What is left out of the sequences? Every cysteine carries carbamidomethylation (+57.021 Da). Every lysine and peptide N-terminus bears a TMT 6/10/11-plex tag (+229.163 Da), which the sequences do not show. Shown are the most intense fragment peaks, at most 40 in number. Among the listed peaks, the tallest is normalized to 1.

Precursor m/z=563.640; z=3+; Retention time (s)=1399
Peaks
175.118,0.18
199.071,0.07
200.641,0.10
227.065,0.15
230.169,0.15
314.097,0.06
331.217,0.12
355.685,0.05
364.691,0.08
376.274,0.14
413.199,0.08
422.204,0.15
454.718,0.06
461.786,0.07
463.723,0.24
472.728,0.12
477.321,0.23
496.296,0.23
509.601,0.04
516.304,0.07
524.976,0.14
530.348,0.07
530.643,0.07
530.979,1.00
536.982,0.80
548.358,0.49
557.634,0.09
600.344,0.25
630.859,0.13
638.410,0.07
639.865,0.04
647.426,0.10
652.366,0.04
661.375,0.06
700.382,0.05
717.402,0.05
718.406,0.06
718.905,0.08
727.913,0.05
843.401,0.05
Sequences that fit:
1. TPPLQRS(ph)PSQIR | 99%
Calculated monoisotopic mass: 1687.8974 Da
Matched intensity: 38%
Bond coverage: 5 of 11
Protein match: DENN domain-containing protein 5B (dennd5b, Q6NXD8)
Position in protein: 1099-1110
Measured neutral mass: 1687.898 Da
Residues the ladder does not order: P2-L4, Q5-R6, P8-I11
Peak identities: 175.118 y1; 230.169 intact tag; 331.217 b1; 461.786 b6++; 496.296 b7-H3PO4++; 530.979 parent-H3PO4+++; 557.634 parent-H2O+++; 600.344 y5; 630.859 y11-H3PO4++; 638.410 b4; 652.366 b10-H3PO4++

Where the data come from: The specimen is from Danio rerio. Conditions of this sample: material: liver; extract: IMAC phosphopeptide enrichment; tmt mix: wild type and elovl6 knockout livers. Proteins were cut into peptides with trypsin. Spectra were acquired by HCD fragmentation; the instrument was Q Exactive Plus.